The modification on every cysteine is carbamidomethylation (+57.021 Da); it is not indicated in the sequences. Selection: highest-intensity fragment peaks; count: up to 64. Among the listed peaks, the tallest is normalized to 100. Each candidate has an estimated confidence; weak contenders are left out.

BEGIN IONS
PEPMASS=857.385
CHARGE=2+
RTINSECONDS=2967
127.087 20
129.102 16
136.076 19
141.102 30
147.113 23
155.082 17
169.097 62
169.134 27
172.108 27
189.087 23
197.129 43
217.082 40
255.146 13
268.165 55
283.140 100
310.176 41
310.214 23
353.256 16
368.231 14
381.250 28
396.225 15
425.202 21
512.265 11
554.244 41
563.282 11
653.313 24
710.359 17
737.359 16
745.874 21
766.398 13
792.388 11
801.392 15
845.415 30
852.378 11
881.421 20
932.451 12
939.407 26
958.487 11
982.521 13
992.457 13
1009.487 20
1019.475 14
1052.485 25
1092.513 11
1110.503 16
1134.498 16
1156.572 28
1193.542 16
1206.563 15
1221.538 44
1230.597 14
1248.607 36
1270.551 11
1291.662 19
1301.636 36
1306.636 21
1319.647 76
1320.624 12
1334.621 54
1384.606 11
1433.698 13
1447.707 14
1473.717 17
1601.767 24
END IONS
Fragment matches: 147.11 [y1], 310.18 [y2], 425.20 [y3], 554.24 [y4], 653.31 [y5], 766.40 [y6], 881.42 [y7], 1009.49 [y8], 1270.55 [y10], 1384.61 [y11], 217.08 [b2], 129.10 [y1-18], 992.46 [y8-17], 1092.51 [y9-64], 1206.56 [y10-64], 189.09 [a2], 136.08 [immonium Y]
Assignment: SELNNM[Oxidation]QDLVEDYK
How sure: very high
Also possible: n/a
Modifications: oxidation on M6
Molecular formula: C71H112N18O29S
Matched intensity: 23%
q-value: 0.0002
Protein match: Keratin, type II cytoskeletal 2 epidermal (KRT2, P35908)
Protein positions: 252-265
Organism: Homo sapiens
Specificity: one end was not made by the enzyme
Residues the ladder does not order: S1-E2, N5-M6

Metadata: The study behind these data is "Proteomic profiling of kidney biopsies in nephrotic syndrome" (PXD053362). This sample is of Homo sapiens origin. Recorded for this sample: material: laser-microdissected kidney biopsy tissue (FFPE); clinical group: idiopathic nephrotic syndrome. Peptides were generated by digestion with trypsin. MS2 spectra: HCD, acquired on Orbitrap Exploris 480.